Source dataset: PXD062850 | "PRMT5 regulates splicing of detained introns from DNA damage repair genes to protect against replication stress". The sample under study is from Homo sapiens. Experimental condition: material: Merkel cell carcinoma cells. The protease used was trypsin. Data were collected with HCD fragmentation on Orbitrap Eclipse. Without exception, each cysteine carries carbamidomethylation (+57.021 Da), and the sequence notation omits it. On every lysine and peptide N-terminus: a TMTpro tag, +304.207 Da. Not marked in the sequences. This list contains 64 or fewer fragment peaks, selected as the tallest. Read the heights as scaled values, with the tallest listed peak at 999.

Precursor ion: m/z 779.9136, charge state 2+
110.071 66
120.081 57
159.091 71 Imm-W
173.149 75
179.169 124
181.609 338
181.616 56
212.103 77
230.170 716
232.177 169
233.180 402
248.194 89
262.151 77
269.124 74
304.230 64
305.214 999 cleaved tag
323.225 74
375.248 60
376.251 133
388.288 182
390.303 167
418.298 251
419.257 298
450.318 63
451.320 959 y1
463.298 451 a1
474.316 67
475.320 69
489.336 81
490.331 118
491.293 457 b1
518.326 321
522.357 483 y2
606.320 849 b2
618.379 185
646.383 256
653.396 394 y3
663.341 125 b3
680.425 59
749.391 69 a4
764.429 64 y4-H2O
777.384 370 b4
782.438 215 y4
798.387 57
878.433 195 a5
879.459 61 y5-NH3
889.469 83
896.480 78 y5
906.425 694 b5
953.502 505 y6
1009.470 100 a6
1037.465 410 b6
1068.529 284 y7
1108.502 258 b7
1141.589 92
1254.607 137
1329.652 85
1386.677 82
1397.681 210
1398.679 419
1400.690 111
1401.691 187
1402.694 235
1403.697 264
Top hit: WDGNEMAK
How sure: 0.99
Molecular formula: C56[13C]14H109N13[15N]4O20S | Calculated monoisotopic mass: 1557.8107 Da | Precursor mass error: +1.3 ppm | Explained intensity: 55% | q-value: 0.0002 | From protein: BRISC and BRCA1-A complex member 2 (BABAM2, Q9NXR7)